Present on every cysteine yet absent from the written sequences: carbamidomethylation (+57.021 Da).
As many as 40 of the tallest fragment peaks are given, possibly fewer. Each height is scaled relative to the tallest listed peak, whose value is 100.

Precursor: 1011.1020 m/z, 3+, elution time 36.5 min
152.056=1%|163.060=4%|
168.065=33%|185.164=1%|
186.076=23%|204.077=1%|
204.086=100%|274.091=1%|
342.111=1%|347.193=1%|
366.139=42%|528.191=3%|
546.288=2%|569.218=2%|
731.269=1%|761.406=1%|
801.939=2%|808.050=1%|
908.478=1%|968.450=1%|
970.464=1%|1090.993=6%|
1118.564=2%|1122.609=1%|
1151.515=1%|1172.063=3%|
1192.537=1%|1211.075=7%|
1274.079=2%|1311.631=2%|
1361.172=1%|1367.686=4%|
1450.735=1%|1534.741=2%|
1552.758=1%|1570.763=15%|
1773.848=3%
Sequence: N(HexNAc5Hex4)MTLFSDLVAEK
P(correct): 90%
Mods: an N-glycan of composition HexNAc5Hex4 on N1 | Formula: C124H203N19O65S | Matched intensity: 83% | Backbone bonds with an ion: 4 of 11 | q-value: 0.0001 | Stretches of unproven order: N1-M2, T3-L4, S6-V9, A10-K12
Ion assignments:
ion	m/z
oxonium HexNAc-2H2O	168.065
oxonium HexNAc-H2O	186.076
oxonium HexNAc	204.086
y3	347.193
oxonium HexHexNAc	366.139
oxonium Hex2HexNAc	528.191
y7	761.406
y8	908.478
Y3++	968.450
y10	1122.609
Y0	1367.686
Y1	1570.763
Y2	1773.848

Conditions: Proteins were cut into peptides with trypsin. Method used for fragmentation: HCD.